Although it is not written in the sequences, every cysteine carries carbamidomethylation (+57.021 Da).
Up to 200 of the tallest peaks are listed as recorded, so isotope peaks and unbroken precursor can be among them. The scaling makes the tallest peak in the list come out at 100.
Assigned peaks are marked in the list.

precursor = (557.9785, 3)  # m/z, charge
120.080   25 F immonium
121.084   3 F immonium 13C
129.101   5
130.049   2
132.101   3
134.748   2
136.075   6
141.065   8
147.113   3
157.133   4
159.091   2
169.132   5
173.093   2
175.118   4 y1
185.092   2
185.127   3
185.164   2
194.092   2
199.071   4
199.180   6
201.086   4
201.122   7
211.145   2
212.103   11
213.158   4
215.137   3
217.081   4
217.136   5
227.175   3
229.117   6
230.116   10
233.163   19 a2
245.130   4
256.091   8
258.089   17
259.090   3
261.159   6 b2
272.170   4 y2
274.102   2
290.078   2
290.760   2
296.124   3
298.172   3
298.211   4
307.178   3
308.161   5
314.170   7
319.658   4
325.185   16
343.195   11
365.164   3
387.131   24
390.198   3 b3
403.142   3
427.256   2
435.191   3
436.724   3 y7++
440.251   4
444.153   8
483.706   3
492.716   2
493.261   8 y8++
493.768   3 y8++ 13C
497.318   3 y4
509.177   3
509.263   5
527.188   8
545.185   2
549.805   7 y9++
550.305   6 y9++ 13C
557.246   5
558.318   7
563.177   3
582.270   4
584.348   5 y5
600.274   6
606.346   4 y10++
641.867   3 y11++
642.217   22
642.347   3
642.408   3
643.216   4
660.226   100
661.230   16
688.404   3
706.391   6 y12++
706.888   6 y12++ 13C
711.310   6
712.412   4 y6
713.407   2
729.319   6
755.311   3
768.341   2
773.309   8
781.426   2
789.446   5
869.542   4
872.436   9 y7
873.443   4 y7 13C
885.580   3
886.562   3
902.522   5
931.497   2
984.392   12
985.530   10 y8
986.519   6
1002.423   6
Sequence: FLEALILCQSPKPR - 0.99
Modified residues: only the fixed ones
Chemical formula: C76H126N20O20S
Calculated monoisotopic mass: 1670.9178 Da
Precursor mass error: -2.5 ppm
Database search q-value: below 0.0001
Protein: DUF3453 domain-containing protein (symk-1, O16929)
Taxon: Caenorhabditis elegans
Precursor neutral mass: 1670.914 Da

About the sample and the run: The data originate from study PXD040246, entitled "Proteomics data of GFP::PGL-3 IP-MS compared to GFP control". The sample originates from Caenorhabditis elegans. Conditions of this sample: material: embryos; treatment: heat stress (26 °C); extract: GFP-Trap immunoprecipitation. The digest was prepared with trypsin. Spectra were recorded on Orbitrap Exploris 480 using HCD fragmentation.